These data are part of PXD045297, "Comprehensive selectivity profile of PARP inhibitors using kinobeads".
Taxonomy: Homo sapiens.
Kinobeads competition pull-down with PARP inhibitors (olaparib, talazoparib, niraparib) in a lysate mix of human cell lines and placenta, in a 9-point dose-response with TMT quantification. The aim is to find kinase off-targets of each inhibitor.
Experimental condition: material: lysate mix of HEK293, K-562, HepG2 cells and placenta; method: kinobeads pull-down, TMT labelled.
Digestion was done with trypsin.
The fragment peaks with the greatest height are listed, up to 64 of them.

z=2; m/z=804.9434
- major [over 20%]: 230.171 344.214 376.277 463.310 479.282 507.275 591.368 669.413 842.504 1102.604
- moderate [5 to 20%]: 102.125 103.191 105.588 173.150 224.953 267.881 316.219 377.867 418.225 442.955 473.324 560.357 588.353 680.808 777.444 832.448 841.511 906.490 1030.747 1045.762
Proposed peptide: [+229.1629]-NYPVEWQSK[+229.1629], confident
PTMs: a TMT 6/10/11-plex tag on the N-terminus and a TMT 6/10/11-plex tag on K9 | Theoretical neutral mass: 1607.8713 Da | Matched intensity: 70% | Source protein: Maternal embryonic leucine zipper kinase (MELK, Q14680) | Position in protein: 268-276 | Species: Homo sapiens | Order taken from the database: P3-V4
Ions assigned:
mz,ion
230.171,intact tag
316.219,a1
344.214,b1
376.277,y1
463.310,y2
479.282,a2
507.275,b2
591.368,y3
777.444,y4
832.448,b5
906.490,y5
1102.604,y7